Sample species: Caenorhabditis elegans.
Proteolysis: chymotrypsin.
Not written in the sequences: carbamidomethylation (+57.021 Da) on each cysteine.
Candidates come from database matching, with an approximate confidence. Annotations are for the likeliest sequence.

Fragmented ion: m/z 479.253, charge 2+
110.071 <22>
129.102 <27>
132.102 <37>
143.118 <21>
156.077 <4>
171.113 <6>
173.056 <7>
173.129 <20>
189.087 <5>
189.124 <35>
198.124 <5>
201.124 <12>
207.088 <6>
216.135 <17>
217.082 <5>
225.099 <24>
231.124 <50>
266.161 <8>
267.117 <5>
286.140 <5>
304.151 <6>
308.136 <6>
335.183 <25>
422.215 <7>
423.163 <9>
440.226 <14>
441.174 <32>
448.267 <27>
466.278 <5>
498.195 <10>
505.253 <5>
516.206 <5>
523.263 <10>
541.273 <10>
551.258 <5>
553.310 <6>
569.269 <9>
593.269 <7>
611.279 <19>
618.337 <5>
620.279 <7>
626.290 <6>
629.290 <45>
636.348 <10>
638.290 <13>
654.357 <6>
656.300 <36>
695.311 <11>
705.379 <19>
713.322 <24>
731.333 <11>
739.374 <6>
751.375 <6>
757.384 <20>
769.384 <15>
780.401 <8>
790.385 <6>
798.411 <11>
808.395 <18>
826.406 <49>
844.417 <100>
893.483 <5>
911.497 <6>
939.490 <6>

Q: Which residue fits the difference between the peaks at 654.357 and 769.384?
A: The two peaks differ by 115.027; this matches aspartate (D), residue mass 115.027.

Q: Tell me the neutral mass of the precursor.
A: The expression (m/z − 1.00728) × 2 evaluates to 956.491 Da.

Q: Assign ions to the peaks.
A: 132.102 y1 +L | 189.124 y2 +G | 304.151 y3 +D | 629.290 y6 +HST | 757.384 y7 +K | 844.417 y8 +S | 201.124 b2 +IS | 466.278 b4 +KH | 553.310 b5 +S | 654.357 b6 +T | 769.384 b7 +D | 826.406 b8 +G | 171.113 y2-H2O | 286.140 y3-H2O | 611.279 y6-H2O | 739.374 y7-H2O | 448.267 b4-H2O | 636.348 b6-H2O | 751.375 b7-H2O | 808.395 b8-H2O | 173.129 a2 | 798.411 a8 | 173.056 internal-DG | 189.087 internal-ST | 198.124 internal-SK-H2O | 207.088 internal-HS-H2O | 216.135 internal-SK | 217.082 internal-TD | 225.099 internal-HS | 266.161 internal-KH | 440.226 internal-SKHS | 441.174 internal-HSTD | 110.071 imm. H

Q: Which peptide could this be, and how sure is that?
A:
  ISKHSTDGL, 99%

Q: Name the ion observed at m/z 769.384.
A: The peak at m/z 769.384 is assigned to b7, which represents the first 7 residues (ISKHSTD), charge 1+.